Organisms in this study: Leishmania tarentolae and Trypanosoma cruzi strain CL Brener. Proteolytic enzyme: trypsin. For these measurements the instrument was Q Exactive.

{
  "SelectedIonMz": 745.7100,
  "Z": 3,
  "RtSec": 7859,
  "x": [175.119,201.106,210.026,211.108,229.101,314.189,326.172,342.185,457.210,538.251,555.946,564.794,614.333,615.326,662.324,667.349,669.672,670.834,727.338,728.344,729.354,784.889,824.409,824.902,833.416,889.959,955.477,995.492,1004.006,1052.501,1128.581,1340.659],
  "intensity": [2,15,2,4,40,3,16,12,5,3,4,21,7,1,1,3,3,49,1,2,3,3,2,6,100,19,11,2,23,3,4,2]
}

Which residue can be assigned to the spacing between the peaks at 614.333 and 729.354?
Gap 115.021: aspartate (D), residue mass 115.027.

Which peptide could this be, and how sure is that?
[Acetyl]-SVPMIPIDPDKRDDLYYR
Chance of being right: 99%
Alternatives: none

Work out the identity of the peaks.
175.12  y1
614.33  y4
729.35  y5
1128.58  y8
564.79  y8^2
1340.66  y10
670.83  y10^2
728.34  y11^2
784.89  y12^2
833.42  y13^2
889.96  y14^2
955.48  y15^2
1004.01  y16^2
669.67  y16^3
326.17  b3
457.21  b4
667.35  b6
662.32  y10-NH3^2
824.41  y13-H2O^2
824.90  y13-NH3^2
995.49  y16-NH3^2
211.11  b2-H2O
201.11  internal PM-CO
229.10  internal PM
342.19  internal PMI
538.25  internal PIDPD
727.34  internal PDKRDD